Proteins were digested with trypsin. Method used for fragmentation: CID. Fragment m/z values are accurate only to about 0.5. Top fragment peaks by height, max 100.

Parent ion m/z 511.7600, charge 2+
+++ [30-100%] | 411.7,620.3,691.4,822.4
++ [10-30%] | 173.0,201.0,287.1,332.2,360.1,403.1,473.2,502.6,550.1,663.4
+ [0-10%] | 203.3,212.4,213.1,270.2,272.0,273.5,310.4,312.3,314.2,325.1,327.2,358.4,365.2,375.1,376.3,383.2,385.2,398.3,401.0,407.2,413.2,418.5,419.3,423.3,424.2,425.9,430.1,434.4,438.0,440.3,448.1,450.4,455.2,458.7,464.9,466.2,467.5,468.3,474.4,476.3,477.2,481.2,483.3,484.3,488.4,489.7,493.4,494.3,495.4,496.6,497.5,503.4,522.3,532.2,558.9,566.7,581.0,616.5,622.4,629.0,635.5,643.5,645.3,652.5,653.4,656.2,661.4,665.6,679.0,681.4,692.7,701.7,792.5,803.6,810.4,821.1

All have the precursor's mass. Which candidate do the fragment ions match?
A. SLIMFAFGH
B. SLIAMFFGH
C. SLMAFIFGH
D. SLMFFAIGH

Pick C, SLMAFIFGH. Looking at matched b and y ions, we get 9 for A, 10 for B, 15 for C and 8 for D.

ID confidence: 99%
Peak identities: y7 at 822.4; y6 at 691.4; y5 at 620.3; y7 2+ at 411.7; y4 at 473.2; y3 at 360.1; b4 at 403.1; parent-H2O 2+ at 502.6; b2 at 201.0; a2 at 173.0; b6 at 663.4; b3 at 332.2; b5 at 550.1; b5-H2O at 532.2; y2 at 213.1; b4-H2O at 385.2; b6-H2O at 645.3; b7 at 810.4; a5 at 522.3; y4 iso1 at 474.4